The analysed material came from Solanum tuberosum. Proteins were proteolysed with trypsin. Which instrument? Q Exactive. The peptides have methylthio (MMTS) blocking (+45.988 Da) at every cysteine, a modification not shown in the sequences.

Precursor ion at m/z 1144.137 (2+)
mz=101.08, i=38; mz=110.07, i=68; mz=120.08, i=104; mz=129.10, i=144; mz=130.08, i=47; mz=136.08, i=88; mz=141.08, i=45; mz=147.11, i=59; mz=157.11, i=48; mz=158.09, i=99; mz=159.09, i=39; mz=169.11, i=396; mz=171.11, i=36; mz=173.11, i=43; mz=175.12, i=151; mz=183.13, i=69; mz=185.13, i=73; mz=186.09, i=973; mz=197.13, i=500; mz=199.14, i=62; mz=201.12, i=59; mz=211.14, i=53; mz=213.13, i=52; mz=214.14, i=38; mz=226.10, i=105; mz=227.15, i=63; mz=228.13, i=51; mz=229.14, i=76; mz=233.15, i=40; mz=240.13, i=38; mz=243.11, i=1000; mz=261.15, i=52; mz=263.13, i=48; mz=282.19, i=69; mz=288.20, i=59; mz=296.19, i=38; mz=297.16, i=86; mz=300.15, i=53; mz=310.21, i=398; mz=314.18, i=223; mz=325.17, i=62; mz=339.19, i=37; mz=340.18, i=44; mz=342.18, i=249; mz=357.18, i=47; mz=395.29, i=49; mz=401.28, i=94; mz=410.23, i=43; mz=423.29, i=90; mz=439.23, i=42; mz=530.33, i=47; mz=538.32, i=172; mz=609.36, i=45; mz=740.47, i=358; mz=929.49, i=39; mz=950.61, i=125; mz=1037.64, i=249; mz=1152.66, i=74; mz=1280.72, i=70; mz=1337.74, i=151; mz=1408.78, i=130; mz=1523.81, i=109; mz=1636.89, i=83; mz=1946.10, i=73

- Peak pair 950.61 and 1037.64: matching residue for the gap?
  The spacing comes out at 87.03. That corresponds to serine (S), residue mass 87.03.

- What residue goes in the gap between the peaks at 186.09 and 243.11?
  The interval measures 57.02 and matches glycine (G), residue mass 57.02.

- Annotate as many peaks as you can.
  y1 +R (175.12), y2 +L (288.20), y3 +L (401.28), y4 +E (530.33), y6 +PL (740.47), y8 +PI (950.61), y9 +S (1037.64), y10 +D (1152.66), y12 +GA (1280.72), y13 +G (1337.74), y14 +A (1408.78), y15 +D (1523.81), y16 +L (1636.89), y19 +PVI (1946.10), b2 +NA (186.09), b3 +G (243.11), b4 +V (342.18), b5 +P (439.23), y1-H2O (157.11), a2 (158.09), a4 (314.18), internal-VP (197.13), internal-AGV (228.13), internal-PVI (310.21), internal-LDAG (357.18), internal-PVILD (538.32), internal-PVILDA (609.36)

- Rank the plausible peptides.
  NAGVPVILDAGGADSPIPLELLR - confident, 99%

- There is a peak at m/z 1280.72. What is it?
  Ion y12 is the peak at m/z 1280.72: the last 12 residues (GADSPIPLELLR), charge 1+.